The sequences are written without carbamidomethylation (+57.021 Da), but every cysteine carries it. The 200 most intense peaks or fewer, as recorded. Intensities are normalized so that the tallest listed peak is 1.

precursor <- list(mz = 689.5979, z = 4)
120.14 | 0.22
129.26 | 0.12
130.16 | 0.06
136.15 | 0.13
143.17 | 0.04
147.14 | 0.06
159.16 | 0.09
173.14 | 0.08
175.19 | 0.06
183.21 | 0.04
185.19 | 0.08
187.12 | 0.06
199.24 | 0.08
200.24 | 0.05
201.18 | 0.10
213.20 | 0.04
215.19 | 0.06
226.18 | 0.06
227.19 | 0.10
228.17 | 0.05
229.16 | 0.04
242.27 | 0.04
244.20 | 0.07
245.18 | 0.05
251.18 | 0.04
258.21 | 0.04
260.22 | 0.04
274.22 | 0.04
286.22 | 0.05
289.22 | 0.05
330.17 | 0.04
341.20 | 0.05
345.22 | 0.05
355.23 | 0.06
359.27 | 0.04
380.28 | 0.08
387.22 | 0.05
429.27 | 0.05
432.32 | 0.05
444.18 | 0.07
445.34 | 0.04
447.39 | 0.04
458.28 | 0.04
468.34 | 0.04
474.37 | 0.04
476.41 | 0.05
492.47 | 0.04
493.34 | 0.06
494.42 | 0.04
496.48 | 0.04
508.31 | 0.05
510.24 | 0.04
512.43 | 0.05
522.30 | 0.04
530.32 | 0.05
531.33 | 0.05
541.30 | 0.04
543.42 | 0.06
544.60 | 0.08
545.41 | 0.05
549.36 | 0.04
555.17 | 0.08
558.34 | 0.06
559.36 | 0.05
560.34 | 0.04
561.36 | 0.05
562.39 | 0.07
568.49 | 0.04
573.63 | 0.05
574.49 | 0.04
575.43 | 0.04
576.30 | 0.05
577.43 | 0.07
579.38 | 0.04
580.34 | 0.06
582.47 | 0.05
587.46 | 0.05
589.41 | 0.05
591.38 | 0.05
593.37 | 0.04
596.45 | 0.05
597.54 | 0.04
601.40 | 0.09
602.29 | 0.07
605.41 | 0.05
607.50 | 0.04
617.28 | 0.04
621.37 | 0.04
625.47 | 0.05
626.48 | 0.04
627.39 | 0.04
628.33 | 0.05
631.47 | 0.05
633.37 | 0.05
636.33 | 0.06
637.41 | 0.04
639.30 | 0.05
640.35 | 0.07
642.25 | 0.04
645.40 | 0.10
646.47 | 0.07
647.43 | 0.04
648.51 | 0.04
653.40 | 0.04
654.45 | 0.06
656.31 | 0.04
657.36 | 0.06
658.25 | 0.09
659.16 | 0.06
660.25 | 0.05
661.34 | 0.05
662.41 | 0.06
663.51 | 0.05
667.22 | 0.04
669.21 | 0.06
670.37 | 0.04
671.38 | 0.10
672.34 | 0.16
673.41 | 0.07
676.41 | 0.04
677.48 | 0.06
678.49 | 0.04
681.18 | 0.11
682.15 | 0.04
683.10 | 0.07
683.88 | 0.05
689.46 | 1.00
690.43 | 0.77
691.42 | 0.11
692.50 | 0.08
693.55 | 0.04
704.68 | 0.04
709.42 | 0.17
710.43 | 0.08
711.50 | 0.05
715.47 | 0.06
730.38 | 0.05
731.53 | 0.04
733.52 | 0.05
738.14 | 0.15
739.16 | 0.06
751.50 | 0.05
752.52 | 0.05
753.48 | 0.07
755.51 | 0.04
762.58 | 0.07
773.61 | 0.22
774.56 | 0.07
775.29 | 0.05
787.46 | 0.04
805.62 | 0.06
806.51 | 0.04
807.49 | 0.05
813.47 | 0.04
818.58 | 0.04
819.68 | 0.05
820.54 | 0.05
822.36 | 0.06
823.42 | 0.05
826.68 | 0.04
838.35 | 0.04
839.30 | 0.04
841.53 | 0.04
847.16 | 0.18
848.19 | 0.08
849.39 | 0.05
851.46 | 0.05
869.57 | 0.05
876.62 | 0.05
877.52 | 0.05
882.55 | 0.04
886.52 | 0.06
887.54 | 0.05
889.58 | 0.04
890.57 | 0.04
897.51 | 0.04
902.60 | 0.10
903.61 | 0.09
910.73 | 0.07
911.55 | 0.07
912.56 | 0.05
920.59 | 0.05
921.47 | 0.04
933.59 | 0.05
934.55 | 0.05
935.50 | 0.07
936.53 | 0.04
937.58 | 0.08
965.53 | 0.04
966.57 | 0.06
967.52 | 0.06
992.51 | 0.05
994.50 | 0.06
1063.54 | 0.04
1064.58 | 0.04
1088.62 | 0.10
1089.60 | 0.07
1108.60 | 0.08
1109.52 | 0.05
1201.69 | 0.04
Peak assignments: 773.61 y6 or y13++, 120.14 imm(F), 847.16 y14++, 709.42 b6, 738.14 y12++, 1088.62 y9, 645.40 y5, 658.25 y11++, 380.28 b3, 710.43 b6 iso1, 1089.60 y9 iso1, 580.34 b5, 175.19 y1, 493.34 b4, 886.52 y7, 531.33 y4, 289.22 y2, 1063.54 b9, 1201.69 y10, 251.18 b2
ID: IHELSEPEQFACLLSDIKNLENR (99%)
Chemical formula: C119H191N33O40S
Error: -0.8 ppm
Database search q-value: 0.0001
Observed mass: 2754.362 Da

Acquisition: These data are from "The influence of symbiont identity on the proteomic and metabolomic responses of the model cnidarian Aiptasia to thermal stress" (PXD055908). Sample organism: Exaiptasia diaphana. The digestion used trypsin. The spectra come from Orbitrap Fusion Lumos, and fragmentation was by HCD. Fragments were measured at unit resolution, so match them within 0.5 m/z.